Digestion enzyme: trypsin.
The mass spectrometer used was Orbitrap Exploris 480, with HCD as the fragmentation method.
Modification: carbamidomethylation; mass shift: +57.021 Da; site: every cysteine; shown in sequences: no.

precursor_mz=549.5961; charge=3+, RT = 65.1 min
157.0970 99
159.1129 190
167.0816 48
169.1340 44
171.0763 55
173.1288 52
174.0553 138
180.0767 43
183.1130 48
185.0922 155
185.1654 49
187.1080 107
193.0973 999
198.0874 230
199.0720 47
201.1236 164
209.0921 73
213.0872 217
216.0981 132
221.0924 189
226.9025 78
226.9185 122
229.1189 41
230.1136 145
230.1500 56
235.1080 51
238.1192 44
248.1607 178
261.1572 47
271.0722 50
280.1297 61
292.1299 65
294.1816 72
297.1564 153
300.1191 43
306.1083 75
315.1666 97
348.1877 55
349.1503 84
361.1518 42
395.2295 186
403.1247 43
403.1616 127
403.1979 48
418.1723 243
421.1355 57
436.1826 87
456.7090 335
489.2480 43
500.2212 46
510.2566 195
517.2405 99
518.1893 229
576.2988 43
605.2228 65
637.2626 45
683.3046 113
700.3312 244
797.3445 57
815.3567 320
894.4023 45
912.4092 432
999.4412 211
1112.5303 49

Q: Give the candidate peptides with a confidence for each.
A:
1. GYQSVISPDW(kyn)DFTK - 90%

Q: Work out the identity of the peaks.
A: 157.0970 is int. SP-CO, 159.1129 is int. SV-CO, 167.0816 is int. SP-H2O, 173.1288 is int. IS-CO, 183.1130 is int. IS-H2O, 185.0922 is int. SP, 187.1080 is int. SV, 193.0973 is a2, 198.0874 is int. QS-H2O, 201.1236 is int. IS, 213.0872 is int. PD, 216.0981 is int. QS, 221.0924 is b2, 230.1500 is y2-H2O, 248.1607 is y2, 292.1299 is int. YQ, 297.1564 is int. QSV-H2O, 300.1191 is int. SPD, 306.1083 is int. DW(kyn), 315.1666 is int. QSV, 349.1503 is b3, 395.2295 is y3, 403.1616 is int. PDW(kyn), 418.1723 is b4-H2O, 421.1355 is int. DW(kyn)D, 436.1826 is b4, 456.7090 is y7++, 500.2212 is y8++, 510.2566 is y4, 517.2405 is b5-H2O, 518.1893 is int. PDW(kyn)D, 683.3046 is y5-NH3, 700.3312 is y5, 797.3445 is y6-H2O, 815.3567 is y6, 894.4023 is y7-H2O, 912.4092 is y7, 999.4412 is y8, 1112.5303 is y9

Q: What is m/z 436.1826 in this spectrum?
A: What appears at m/z 436.1826 is b4, namely the first 4 residues (GYQS), charge 1+.

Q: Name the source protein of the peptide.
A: Vesicle-fusing ATPase (nsf, O46136), residues 61 to 74.

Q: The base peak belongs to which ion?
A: m/z 193.0973 is assigned as a2, that is, the first 2 residues (GY), charge 1+, minus CO.

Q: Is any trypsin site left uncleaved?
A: None.